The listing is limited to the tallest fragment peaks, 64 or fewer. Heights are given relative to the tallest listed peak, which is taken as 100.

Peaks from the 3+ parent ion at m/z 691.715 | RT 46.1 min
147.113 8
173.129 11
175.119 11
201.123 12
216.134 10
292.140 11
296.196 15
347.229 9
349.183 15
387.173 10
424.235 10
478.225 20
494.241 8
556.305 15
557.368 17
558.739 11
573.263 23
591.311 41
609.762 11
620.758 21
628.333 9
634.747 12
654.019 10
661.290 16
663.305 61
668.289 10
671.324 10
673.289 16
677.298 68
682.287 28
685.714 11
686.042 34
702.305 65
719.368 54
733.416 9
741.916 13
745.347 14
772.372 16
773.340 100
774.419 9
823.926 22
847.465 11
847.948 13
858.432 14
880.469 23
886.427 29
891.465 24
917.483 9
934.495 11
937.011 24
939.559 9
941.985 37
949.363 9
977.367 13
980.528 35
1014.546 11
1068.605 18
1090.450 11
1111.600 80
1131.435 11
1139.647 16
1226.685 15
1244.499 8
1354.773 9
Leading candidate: LSLILRNEEASKQLESSR (confident, 99%)
Explained intensity: 34%; Bonds covered: 13 of 17; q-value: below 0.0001; Source protein: Fragile X messenger ribonucleoprotein 1 (Fmr1, P35922); Position in protein: 196-213; Species: Mus musculus; Residues the ladder does not order: L5-E8
Interpreted peaks: 173.129: a2, 175.119: y1, 201.123: b2, 296.196: b3-18, 349.183: y3, 424.235: y7^2+, 478.225: y4, 591.311: y5, 654.019: y17^3+, 685.714: prec-18^3+, 686.042: prec-17^3+, 719.368: y6, 741.916: b13^2+, 823.926: y14^2+, 847.465: y7, 880.469: y15^2+, 934.495: y8, 937.011: y16^2+, 939.559: b8, 980.528: y17^2+, 1068.605: b9, 1139.647: b10, 1226.685: b11, 1354.773: b12

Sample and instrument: The biological source of the sample is Mus musculus. Conditions of this sample: strain: NRAS-mutated mouse melanoma cells; material: cultured melanoma cells; medium: HAM F-12 with 10% fetal bovine serum; extract: anti-ARAF immunoprecipitation, on-bead tryptic digest. The enzyme used for digestion was trypsin. The fragmentation method was HCD, and the measurements were made on Q Exactive HF-X.